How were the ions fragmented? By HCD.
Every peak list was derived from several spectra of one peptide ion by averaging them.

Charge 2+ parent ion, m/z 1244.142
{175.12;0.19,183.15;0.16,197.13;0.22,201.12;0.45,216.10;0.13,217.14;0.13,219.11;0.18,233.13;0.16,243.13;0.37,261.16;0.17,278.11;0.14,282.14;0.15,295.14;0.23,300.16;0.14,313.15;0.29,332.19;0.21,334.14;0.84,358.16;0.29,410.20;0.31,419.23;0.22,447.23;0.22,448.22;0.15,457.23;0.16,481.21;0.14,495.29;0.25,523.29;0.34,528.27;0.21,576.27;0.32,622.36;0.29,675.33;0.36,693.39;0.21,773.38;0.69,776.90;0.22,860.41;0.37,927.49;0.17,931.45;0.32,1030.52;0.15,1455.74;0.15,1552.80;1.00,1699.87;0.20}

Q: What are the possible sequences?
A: FADIEVIFPPSQLVASPSQENAK
Chance of being right: 0.99

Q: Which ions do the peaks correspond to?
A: 201.12 y2-NH3, 216.10 int(SQ), 219.11 b2, 243.13 int(IE), 261.16 int(IF), 282.14 int(PPS), 295.14 int(PSQ-H2O), 300.16 int(ADI), 313.15 int(PSQ), 332.19 y3, 334.14 b3, 358.16 int(DIE), 410.20 int(PPSQ), 419.23 a4, 447.23 b4, 457.23 int(DIEV), 523.29 int(PPSQL), 576.27 b5, 622.36 int(PPSQLV), 675.33 b6, 773.38 y7, 776.90 y15(2+), 860.41 y8, 931.45 y9, 1030.52 y10, 1455.74 y14, 1552.80 y15, 1699.87 y16

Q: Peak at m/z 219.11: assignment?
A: m/z 219.11 = b2; the first 2 residues (FA), charge 1+.

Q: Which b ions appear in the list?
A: b2, b3, b4, b5 and b6.

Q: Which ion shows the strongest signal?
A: m/z 1552.80 is due to y15, that is, the last 15 residues (PPSQLVASPSQENAK), charge 1+.

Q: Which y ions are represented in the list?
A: y3, y7, y8, y9, y10, y14, y15 and y16.